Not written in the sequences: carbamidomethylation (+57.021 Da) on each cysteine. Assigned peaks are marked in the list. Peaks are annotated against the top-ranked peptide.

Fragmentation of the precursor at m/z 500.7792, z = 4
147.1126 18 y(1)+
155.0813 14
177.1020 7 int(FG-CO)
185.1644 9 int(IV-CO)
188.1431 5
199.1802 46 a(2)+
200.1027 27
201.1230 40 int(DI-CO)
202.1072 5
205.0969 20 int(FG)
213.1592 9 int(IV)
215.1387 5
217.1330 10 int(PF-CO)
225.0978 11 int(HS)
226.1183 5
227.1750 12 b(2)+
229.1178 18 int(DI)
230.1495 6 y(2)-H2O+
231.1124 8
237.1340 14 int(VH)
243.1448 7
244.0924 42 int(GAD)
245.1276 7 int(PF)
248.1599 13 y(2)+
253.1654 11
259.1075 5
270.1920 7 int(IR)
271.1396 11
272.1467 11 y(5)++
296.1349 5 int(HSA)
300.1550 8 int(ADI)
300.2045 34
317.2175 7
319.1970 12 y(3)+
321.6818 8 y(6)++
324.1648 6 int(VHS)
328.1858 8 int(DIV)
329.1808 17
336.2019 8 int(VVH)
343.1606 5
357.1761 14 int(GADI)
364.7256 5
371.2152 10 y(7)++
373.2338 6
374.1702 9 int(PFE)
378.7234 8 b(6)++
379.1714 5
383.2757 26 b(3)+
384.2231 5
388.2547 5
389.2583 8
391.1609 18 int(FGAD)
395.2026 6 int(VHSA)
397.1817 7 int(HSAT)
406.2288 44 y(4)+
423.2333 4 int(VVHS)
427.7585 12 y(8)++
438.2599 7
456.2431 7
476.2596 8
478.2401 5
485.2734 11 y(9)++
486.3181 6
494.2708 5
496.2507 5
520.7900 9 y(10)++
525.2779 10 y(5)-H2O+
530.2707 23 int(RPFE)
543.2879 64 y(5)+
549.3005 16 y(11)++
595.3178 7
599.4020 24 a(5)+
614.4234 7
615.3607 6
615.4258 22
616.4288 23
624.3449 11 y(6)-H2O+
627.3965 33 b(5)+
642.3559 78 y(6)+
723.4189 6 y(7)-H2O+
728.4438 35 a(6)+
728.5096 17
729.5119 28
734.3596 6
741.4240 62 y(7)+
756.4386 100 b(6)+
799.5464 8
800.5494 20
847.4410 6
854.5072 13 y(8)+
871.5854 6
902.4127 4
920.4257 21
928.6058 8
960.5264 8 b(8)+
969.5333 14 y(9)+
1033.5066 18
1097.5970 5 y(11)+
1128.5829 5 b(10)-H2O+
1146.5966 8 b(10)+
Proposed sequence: LIRPFEFGADIVVHSATK, 0.99
PTMs: none; Chemical formula: C93H146N24O25; Precursor error: -0.7 ppm; From protein: O-acetylhomoserine/O-acetylserine sulfhydrylase (Cthe_1842, A3DGI4); Organism: Acetivibrio thermocellus; Neutral mass: 1999.088 Da; Specificity: one end was not made by the enzyme; Residues the ladder does not order: P4-F5

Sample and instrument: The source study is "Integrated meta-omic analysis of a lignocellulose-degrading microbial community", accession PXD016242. Conditions of this sample: organism: SEM1b microbial consortium (Ruminiclostridium thermocellum, Coprothermobacter proteolyticus, Methanothermobacter thermautotrophicus and others); material: cells from culture; medium: spruce cellulose medium; time: 18 h. Protease for the digest: trypsin. Mass spectrometer Q Exactive, fragmentation HCD.